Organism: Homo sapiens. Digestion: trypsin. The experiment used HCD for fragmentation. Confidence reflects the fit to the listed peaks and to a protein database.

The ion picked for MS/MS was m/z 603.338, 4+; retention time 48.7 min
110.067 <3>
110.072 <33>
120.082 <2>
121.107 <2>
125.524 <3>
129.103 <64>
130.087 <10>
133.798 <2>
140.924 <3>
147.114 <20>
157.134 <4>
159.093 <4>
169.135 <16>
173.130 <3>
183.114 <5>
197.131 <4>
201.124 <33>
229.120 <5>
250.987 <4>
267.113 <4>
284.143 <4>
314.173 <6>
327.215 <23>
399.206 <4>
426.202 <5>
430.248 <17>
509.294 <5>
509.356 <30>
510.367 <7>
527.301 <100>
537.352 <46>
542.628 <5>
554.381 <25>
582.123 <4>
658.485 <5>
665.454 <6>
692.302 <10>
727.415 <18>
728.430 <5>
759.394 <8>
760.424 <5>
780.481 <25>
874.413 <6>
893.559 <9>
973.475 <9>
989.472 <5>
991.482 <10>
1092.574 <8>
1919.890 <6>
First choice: RVAPLKDLPVNDEHVTVPPWK
Posterior probability: 0.99
Molecular formula: C111H176N30O30
Intensity explained: 79%
Residues whose order the peaks leave open: R1-A3, P4-L5, P9-D12, E13-V15, T16-V17, P19-W20
Peaks accounted for: 110.072 immonium H, 129.103 y1-H2O, 130.087 y1-NH3, 147.114 y1, 159.093 immonium W, 169.135 internal-PV-CO, 173.130 internal-VT-CO, 183.114 internal-VT-H2O, 197.131 internal-PV, 201.124 internal-VT, 229.120 internal-DL, 267.113 internal-EH, 284.143 internal-PW, 327.215 b3, 426.202 internal-PVND, 430.248 y3, 509.356 a5, 527.301 y4, 537.352 b5, 665.454 b6, 692.302 internal-PVNDEH, 727.415 y6, 759.394 y13(2+), 780.481 b7, 893.559 b8, 1092.574 y9